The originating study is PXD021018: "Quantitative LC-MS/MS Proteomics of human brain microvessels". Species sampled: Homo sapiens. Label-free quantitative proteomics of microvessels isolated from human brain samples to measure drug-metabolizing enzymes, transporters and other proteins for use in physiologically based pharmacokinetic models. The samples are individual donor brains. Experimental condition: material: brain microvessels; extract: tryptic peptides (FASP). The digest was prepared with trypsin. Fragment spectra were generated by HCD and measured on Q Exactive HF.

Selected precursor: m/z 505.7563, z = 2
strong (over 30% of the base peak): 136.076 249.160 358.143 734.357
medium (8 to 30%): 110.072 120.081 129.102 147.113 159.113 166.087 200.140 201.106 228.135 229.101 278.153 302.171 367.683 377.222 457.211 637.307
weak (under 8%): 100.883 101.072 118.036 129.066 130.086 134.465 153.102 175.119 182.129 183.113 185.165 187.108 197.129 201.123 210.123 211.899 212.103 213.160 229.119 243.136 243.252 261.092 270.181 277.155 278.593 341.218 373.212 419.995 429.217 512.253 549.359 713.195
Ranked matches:
  IYPMEVMK (prob. 98%)
Mods: none
Elemental formula: C46H75N9O12S2
Calculated monoisotopic mass: 1009.4977 Da
Share of listed intensity explained: 67%
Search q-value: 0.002
Organism: Homo sapiens
Ions assigned: {"129.102": "y1-18", "130.086": "y1-17", "136.076": "Imm-Y", "147.113": "y1", "201.106": "internal-PM-28", "201.123": "internal-EV-28", "229.101": "internal-PM", "229.119": "internal-EV", "249.160": "a2", "261.092": "internal-ME", "277.155": "b2", "278.153": "y2", "358.143": "internal-PME", "367.683": "y6^2", "377.222": "y3", "457.211": "internal-PMEV", "637.307": "y5", "734.357": "y6"}